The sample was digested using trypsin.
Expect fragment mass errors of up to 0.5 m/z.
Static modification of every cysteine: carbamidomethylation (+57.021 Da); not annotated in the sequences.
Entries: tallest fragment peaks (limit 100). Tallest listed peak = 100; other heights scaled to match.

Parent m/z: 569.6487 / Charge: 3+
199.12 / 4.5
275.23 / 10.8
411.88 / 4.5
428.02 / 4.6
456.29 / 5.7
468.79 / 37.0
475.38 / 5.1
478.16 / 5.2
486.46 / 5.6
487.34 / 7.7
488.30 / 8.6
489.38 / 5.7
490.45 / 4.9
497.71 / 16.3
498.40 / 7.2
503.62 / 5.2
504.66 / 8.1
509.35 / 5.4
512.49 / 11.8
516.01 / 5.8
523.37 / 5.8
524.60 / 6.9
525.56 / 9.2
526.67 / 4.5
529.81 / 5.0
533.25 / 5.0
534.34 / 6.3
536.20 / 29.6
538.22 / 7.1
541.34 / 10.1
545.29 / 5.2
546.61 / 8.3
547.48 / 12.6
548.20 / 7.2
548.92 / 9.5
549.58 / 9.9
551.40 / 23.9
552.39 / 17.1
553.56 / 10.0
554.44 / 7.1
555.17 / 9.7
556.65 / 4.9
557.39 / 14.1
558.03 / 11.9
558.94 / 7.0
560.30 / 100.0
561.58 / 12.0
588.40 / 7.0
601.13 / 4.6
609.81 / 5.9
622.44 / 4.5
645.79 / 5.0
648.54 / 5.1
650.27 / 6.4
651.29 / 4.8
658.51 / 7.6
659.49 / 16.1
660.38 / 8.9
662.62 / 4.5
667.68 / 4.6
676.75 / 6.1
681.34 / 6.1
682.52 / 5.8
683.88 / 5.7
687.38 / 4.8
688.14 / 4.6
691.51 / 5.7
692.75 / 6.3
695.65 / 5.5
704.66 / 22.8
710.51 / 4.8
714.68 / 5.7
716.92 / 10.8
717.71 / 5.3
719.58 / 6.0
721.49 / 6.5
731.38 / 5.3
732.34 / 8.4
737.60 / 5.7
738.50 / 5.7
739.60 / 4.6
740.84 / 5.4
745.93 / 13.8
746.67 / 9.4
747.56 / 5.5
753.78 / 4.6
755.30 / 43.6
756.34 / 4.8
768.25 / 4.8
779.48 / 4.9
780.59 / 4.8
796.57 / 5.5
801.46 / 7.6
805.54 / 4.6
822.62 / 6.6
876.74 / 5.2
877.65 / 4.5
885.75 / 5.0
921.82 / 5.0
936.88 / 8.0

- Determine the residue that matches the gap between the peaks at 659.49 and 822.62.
  Between the peaks lies a gap of 163.13, matching tyrosine (Y), for which the residue mass is 163.06.

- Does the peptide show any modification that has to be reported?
  No reportable modification.

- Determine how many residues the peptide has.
  Number of residues: 16.

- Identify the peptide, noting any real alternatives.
  * TPTGSLTNLYAVVDKK (almost certain, 99%)

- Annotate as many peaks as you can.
  560.30 b11^2 | 755.30 y14^2 | 536.20 y15^3 | 551.40 b11-H2O^2 | 704.66 y13^2 | 659.49 y6 | 557.39 b6 | 716.92 b14^2 | 275.23 y2 | 525.56 y9^2 | 660.38 y6 isotope | 658.51 b7 | 588.40 y5 | 822.62 y7 | 199.12 b2

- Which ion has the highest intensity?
  The signal at m/z 560.30 corresponds to b11^2, namely the first 11 residues (TPTGSLTNLYA), charge 2+.

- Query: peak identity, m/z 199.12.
  That peak, m/z 199.12, is b2: the first 2 residues (TP), charge 1+.